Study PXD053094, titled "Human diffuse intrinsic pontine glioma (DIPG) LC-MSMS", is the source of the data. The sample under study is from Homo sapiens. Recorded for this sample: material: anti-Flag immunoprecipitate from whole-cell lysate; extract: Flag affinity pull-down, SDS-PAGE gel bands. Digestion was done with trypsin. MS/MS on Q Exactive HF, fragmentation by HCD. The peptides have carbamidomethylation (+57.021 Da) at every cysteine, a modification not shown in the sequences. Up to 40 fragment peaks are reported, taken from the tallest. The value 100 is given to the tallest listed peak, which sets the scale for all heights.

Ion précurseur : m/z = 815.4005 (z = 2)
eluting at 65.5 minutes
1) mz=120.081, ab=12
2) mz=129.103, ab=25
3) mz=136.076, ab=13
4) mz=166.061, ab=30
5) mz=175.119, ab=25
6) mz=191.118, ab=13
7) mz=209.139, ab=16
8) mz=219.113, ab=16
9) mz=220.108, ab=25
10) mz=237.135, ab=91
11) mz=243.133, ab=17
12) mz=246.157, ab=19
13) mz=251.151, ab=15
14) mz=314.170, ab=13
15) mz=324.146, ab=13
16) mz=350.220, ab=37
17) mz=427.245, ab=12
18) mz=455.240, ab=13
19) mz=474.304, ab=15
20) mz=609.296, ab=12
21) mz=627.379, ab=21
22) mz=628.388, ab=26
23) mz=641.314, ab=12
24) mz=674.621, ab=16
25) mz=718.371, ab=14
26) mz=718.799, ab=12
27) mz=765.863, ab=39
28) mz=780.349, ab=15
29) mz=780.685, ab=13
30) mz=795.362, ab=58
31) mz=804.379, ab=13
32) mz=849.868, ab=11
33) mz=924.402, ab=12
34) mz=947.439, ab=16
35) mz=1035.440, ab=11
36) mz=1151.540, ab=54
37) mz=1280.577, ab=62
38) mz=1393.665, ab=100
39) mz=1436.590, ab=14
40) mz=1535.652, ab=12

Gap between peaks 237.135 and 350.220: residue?
The step is 113.085; leucine or isoleucine (L/I) has residue mass 113.084 and matches it.

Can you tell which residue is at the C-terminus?
Residue: arginine (R).

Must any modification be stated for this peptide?
Nope.

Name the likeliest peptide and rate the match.
VHLEGFNDEDVISR
Reliability: high, 99%
Runners-up: nothing close

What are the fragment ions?
m/z 120.081: imm F
m/z 175.119: y1
m/z 209.139: a2
m/z 237.135: b2
m/z 243.133: internal LE
m/z 251.151: internal HL
m/z 350.220: b3
m/z 474.304: y4
m/z 718.371: y6
m/z 765.863: y13++
m/z 947.439: y8
m/z 1151.540: y10
m/z 1280.577: y11
m/z 1393.665: y12

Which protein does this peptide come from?
Afadin- and alpha-actinin-binding protein (SSX2IP, Q9Y2D8), residues 363 to 376.

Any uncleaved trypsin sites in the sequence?
It has none.